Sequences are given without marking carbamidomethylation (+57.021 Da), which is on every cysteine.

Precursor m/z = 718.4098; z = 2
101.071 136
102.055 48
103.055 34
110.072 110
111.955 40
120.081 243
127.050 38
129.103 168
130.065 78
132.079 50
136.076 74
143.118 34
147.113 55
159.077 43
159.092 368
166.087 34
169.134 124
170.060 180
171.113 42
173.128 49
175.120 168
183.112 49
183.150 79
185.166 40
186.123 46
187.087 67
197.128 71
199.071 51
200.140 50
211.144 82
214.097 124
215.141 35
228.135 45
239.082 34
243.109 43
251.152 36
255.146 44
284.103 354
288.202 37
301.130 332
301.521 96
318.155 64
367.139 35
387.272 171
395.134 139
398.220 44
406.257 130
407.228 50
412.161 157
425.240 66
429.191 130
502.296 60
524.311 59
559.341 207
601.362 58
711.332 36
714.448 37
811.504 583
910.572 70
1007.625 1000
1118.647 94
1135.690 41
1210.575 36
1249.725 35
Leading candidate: WNQPVPLVDVLR
Certainty: very high
Mods: none; Formula: C67H106N18O17; Calculated monoisotopic mass: 1434.7983 Da; Intensity explained: 66%; Bonds covered: 11 of 11; Order not fixed by the main ion series: none
Annotated peaks:
101.071: immonium Q
159.092: immonium W
169.134: int(PV-CO)
175.120: y1
183.150: int(PL-CO)
197.128: int(PV)
211.144: int(PL)
243.109: int(NQ)
284.103: b2-NH3
288.202: y2
301.130: b2
387.272: y3
406.257: y7 2+
412.161: b3-NH3
425.240: int(PLVD)
429.191: b3
502.296: y4
524.311: int(PLVDV)
559.341: y10-H2O 2+
601.362: y5
714.448: y6
811.504: y7
910.572: y8
1007.625: y9
1118.647: y10-NH3
1135.690: y10
1249.725: y11

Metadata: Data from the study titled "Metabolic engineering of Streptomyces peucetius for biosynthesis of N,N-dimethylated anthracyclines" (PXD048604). Origin (species): Streptomyces peucetius subsp. caesius. Proteolysis was carried out with trypsin. Acquired on Q Exactive HF with HCD.